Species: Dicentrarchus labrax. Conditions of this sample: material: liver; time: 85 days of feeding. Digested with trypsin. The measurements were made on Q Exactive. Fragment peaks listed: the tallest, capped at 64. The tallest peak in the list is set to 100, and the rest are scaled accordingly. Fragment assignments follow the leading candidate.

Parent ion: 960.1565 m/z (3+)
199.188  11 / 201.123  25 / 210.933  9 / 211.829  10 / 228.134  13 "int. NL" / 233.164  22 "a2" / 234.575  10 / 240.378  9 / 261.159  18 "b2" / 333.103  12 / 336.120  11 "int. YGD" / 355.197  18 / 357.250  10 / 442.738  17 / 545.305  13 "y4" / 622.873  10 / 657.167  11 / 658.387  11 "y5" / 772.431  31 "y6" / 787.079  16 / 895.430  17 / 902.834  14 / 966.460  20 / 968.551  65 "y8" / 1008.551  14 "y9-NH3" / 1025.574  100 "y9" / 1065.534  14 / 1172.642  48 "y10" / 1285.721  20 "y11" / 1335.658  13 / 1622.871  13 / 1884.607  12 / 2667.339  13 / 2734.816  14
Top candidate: LFYGDLGPMVNQEELFGPVNLEQLR
Estimated confidence: probable
PTMs: none; Formula: C131H200N32O39S; Calculated mass: 2877.4371 Da; Precursor error: +3.7 ppm; Matched intensity: 55%; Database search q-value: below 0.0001; Protein match: Interferon regulatory factor 6 (irf6, A0A8C4HYE2); Location: 274-298; Taxon: Dicentrarchus labrax